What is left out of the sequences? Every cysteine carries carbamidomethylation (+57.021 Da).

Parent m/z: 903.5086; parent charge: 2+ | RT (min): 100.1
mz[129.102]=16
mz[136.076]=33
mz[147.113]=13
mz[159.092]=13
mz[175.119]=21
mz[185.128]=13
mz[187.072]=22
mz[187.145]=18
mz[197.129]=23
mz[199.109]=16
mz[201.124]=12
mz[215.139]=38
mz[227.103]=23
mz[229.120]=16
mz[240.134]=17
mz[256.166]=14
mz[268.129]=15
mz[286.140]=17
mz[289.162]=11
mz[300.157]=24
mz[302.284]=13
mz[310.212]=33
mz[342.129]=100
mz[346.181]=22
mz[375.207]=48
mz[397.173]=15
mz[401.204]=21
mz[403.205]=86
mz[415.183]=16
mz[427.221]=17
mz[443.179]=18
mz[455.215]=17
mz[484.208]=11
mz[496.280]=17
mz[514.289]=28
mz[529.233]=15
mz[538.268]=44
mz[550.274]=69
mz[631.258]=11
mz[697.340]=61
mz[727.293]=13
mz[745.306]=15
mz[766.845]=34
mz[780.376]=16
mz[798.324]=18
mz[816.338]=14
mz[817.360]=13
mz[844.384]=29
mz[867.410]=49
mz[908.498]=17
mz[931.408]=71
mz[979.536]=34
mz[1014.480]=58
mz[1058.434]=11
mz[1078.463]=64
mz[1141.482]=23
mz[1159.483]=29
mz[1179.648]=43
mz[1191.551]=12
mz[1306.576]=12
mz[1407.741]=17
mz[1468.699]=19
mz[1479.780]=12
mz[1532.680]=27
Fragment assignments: {"y(1)": 147.113, "y(3)": 375.207, "y(4)": 538.268, "y(8)": 908.498, "y(9)": 979.536, "y(11)": 1179.648, "y(13)": 1407.741, "b(2)": 215.139, "b(5)": 514.289, "y(1)-H2O": 129.102, "b(2)-H2O": 197.129, "b(3)-H2O": 310.212, "b(5)-H2O": 496.280, "a(2)": 187.145, "internal LAD": 300.157, "internal TLAD": 401.204, "imm. Y": 136.076}
Peptide call: ITLADITVASALVYPMK
ID confidence: 99%
Next best: none
PTMs: none
Elemental formula: C83H140N18O24S
Calculated mass: 1805.0009 Da
Intensity explained: 28%
Bond coverage: 9 of 16
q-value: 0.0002
Protein's organism: Ectocarpus siliculosus
Residues whose order the peaks leave open: I1-T2, L3-A4, T7-V8, S10-V13, P15-M16

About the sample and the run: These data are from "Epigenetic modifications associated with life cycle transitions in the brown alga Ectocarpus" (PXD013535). Derived from Ectocarpus siliculosus. Conditions of this sample: strain: Ec32; material: histones from isolated nuclei; extract: acid-extracted histones, SDS-PAGE gel band, protease digest. The digesting enzyme was trypsin. For these measurements the instrument was Q Exactive HF-X and fragmentation was done by HCD.